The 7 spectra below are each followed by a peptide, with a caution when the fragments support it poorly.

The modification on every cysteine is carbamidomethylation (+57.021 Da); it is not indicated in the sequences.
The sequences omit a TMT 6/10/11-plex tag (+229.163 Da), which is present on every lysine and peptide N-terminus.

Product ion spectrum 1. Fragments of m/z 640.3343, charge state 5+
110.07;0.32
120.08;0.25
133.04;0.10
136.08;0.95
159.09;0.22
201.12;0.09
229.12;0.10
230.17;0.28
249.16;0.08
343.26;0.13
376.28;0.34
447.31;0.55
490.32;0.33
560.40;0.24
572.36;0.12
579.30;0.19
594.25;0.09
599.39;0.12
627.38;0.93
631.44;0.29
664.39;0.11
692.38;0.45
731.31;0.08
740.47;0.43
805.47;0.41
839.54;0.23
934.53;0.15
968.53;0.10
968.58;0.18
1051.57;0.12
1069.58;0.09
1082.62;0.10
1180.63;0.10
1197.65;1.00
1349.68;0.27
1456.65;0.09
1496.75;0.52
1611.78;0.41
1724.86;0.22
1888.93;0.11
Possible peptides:
- IFHIVENDLYIDFGGKFHCVCR - 99%
Identified fragments:
- 110.07: immonium H
- 120.08: immonium F
- 133.04: immonium C(cam)
- 136.08: immonium Y
- 201.12: int(VE-CO)
- 229.12: int(VE)
- 230.17: intact tag
- 343.26: b1
- 490.32: b2
- 594.25: y4
- 599.39: a3
- 627.38: b3
- 731.31: y5
- 740.47: b4
- 839.54: b5
- 968.58: b6
- 1082.62: b7
- 1180.63: b8-NH3
- 1197.65: b8
- 1349.68: y9
- 1496.75: y10
- 1611.78: y11
- 1724.86: y12

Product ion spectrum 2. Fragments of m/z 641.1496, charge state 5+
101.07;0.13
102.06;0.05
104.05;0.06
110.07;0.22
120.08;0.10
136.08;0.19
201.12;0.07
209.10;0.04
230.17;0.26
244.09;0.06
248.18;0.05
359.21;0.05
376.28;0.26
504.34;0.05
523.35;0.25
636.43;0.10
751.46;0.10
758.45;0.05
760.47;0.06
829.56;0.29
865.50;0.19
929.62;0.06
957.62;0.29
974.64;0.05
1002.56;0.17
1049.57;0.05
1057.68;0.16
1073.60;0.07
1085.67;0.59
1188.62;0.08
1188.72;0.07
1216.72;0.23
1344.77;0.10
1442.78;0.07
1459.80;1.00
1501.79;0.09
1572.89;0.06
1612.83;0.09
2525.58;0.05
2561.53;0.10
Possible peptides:
- ELKQQMQDIQAEIDAHNDIFK - 99%
Identified fragments:
- 101.07: immonium Q
- 102.06: immonium E
- 104.05: immonium M
- 110.07: immonium H
- 120.08: immonium F
- 209.10: int(AH)
- 230.17: intact tag
- 244.09: int(QD)
- 359.21: b1
- 376.28: y1
- 523.35: y2
- 636.43: y3
- 751.46: y4
- 829.56: b3
- 865.50: y5
- 929.62: a4
- 957.62: b4
- 1002.56: y6
- 1057.68: a5
- 1073.60: y7
- 1085.67: b5
- 1188.62: y8
- 1188.72: a6
- 1216.72: b6
- 1344.77: b7
- 1442.78: b8-NH3
- 1459.80: b8
- 1501.79: y11
- 1572.89: b9
- 1612.83: y12-NH3

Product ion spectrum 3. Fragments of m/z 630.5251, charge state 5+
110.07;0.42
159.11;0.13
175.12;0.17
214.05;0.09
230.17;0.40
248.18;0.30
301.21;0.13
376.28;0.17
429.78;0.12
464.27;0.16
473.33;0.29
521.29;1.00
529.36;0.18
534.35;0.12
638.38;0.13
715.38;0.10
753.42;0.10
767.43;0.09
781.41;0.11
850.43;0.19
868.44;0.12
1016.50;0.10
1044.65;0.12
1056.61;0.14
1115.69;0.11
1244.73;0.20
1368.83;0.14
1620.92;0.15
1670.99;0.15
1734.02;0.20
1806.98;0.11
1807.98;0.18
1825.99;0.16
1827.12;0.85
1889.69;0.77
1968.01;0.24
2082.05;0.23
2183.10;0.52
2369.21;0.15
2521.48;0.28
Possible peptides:
- SLVQANPEVAM[+15.9949]DSIIHMTQHISPTQR - 25%
- SLVQANPEVAMDSIIHM[+15.9949]TQHISPTQR - 20%
- SWQGRILGENEEEEDLAESGRLFVR - 20%
Identified fragments for the first candidate:
- 110.07: immonium H
- 175.12: y1
- 230.17: intact tag
- 529.36: b3
- 781.41: y13^2
- 2082.05: b17
- 2183.10: b18

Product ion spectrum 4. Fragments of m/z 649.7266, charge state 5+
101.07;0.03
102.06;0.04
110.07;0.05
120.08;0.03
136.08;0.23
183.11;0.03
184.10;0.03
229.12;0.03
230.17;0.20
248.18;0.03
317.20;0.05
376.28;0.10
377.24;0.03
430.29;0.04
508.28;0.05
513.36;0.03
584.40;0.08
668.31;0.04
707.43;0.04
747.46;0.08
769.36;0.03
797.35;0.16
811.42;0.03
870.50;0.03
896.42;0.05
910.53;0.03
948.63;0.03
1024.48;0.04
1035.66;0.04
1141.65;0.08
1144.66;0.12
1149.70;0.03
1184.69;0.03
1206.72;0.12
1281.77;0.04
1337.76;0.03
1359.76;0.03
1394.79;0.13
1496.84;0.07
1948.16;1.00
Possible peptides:
- FMCEVQVEGYNYTGMGNSTNKK - 99%
Identified fragments:
- 101.07: immonium Q
- 102.06: immonium E
- 120.08: immonium F
- 136.08: immonium Y
- 230.17: intact tag
- 376.28: y1
- 377.24: b1
- 508.28: b2
- 668.31: b3
- 769.36: a4
- 797.35: b4
- 896.42: b5
- 948.63: y4
- 1024.48: b6
- 1035.66: y5
- 1149.70: y6
- 1206.72: y7
- 1337.76: y8
- 1394.79: y9

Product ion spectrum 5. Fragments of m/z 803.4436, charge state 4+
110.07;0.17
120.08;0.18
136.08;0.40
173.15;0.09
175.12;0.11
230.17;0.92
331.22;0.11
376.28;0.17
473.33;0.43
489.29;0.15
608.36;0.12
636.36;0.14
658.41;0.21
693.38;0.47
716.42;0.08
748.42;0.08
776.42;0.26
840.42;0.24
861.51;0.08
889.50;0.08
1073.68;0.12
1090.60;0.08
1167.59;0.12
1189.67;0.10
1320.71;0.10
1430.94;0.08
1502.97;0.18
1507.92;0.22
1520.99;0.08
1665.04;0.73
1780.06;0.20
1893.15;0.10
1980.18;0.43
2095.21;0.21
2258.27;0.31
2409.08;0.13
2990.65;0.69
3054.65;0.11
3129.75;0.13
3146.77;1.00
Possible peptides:
- TTGFGM[+15.9949]IYDSLDYAKKNEPK - 99%
Identified fragments:
- 120.08: immonium F
- 136.08: immonium Y
- 230.17: intact tag
- 331.22: b1
- 376.28: y1
- 473.33: y2
- 489.29: b3
- 608.36: a4
- 636.36: b4
- 693.38: b5
- 716.42: y4
- 776.42: b6-CH4SO
- 840.42: b6
- 889.50: b7-CH4SO
- 1073.68: y5
- 1167.59: b9-CH4SO
- 1430.94: y6
- 1665.04: y8
- 1780.06: y9
- 1893.15: y10
- 1980.18: y11
- 2095.21: y12
- 2258.27: y13

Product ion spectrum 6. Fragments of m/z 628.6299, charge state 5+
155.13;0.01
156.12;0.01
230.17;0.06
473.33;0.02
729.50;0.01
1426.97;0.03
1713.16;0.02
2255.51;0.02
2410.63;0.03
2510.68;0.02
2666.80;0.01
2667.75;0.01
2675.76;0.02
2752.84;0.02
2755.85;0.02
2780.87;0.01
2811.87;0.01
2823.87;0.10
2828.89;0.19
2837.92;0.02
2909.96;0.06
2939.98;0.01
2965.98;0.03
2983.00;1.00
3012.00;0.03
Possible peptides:
- AAKPKTAKPKAAKPK - 60%
Identified fragments:
- 230.17: intact tag
- 473.33: y2
- 729.50: b3
- 1426.97: y7
- 1713.16: b8
- 2410.63: y12
- 2666.80: b13

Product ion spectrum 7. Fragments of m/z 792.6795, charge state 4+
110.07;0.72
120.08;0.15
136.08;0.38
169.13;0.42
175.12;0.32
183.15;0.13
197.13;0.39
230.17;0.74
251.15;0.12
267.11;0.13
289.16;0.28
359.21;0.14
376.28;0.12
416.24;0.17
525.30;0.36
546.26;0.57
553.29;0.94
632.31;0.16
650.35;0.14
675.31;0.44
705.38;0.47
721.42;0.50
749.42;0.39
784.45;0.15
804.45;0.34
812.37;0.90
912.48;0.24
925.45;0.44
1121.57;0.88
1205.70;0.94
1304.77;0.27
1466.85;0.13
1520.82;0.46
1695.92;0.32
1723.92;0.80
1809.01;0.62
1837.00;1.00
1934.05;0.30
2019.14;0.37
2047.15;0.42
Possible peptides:
- EGHPVYPQLRPGYIPIPVLHEGAENR - 99%
Identified fragments:
- 110.07: immonium H
- 136.08: immonium Y
- 169.13: int(PV-CO)
- 175.12: y1
- 197.13: int(PV)
- 230.17: intact tag
- 251.15: int(LH)
- 267.11: int(HE)
- 289.16: y2
- 359.21: b1
- 416.24: b2
- 525.30: a3
- 546.26: y5
- 553.29: b3
- 650.35: b4
- 675.31: y6
- 721.42: a5
- 749.42: b5
- 812.37: y7
- 912.48: b6
- 925.45: y8
- 1121.57: y10
- 1695.92: a13
- 1723.92: b13
- 1809.01: a14
- 1837.00: b14
- 1934.05: b15
- 2019.14: a16
- 2047.15: b16

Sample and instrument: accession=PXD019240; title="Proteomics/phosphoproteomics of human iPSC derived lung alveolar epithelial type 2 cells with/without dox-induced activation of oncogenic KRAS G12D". Sample from Homo sapiens. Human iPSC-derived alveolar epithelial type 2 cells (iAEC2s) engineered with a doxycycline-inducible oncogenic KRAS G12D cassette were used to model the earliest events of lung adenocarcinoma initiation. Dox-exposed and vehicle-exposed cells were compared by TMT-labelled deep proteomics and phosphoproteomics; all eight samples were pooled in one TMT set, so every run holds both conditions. Enzyme used for proteolysis: trypsin. Spectra from Q Exactive HF-X. Fragment m/z values are singly charged equivalents where a charge could be assigned, and as recorded otherwise.